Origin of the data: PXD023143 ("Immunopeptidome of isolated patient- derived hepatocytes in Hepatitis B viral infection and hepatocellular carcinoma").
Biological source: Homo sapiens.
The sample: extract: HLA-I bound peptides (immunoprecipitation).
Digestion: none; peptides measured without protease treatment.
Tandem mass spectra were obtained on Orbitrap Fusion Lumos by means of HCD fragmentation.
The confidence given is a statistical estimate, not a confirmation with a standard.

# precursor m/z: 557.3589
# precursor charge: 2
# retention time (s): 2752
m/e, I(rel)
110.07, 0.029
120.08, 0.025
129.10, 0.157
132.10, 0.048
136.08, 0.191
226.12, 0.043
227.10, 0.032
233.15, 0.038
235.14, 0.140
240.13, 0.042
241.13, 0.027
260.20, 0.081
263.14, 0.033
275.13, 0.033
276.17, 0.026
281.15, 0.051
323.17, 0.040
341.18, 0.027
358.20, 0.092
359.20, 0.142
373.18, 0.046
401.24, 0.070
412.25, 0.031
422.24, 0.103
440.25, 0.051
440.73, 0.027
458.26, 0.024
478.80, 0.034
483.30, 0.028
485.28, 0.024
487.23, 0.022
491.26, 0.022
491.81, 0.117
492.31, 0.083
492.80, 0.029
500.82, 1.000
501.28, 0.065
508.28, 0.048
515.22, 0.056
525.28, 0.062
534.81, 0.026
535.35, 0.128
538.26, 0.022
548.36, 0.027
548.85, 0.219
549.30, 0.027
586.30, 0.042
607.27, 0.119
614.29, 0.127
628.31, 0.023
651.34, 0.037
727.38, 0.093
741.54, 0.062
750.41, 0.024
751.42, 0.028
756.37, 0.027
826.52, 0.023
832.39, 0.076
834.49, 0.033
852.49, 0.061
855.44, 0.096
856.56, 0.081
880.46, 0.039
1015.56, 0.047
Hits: {"TRDKVLIRI": "confident"}
Mods: none | Formula: C49H92N16O13 | Mass error: +0.2 ppm | Explained intensity: 16% | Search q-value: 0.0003 | Precursor neutral mass: 1112.703 Da
Peak annotations: [(132.10, "y1"), (241.13, "b2-NH3"), (373.18, "b3"), (483.30, "b8-NH3 2+"), (491.81, "b8 2+"), (501.28, "b4"), (548.36, "p-H2O 2+"), (548.85, "p-NH3 2+"), (741.54, "y6"), (826.52, "b7"), (856.56, "y7")]